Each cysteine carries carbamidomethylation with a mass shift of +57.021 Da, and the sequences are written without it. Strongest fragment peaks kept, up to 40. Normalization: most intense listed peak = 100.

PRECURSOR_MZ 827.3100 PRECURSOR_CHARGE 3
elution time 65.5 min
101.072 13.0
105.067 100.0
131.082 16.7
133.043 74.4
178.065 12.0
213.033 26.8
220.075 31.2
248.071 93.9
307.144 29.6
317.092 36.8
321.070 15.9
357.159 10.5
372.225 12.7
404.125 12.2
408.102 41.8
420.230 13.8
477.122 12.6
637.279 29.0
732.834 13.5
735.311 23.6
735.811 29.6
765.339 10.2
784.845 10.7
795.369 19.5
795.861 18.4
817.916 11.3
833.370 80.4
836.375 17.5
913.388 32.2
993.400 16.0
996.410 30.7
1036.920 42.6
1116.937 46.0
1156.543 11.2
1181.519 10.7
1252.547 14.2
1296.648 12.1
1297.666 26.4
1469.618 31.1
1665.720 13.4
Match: SCCSCCPVGCAKCAQGCICKG (prob. 0.95)
Elemental formula: C91H154N32O33S8
Error: -1.6 ppm
Bonds covered: 10 of 20
Observed mass: 2478.908 Da
Order not shown by the fragments: S1-C2, G9-C10, K12-G16, C17-G21
Marked peaks:
101.072	Q immonium
133.043	C(cam) immonium
220.075	a2
248.071	b2
321.070	int CC
357.159	int CPV
408.102	b3
477.122	b4-H2O
637.279	y5
735.311	y13++
735.811	y13++ iso1
784.845	y14++
833.370	y15++
913.388	y16++
993.400	y17++
1036.920	y18++
1116.937	y19++
1181.519	y10
1252.547	y11
1469.618	y13
1665.720	y15

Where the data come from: The sample was sourced from Homo sapiens. Conditions of this sample: strain: HMEC; material: cell line. Dissociation method: HCD.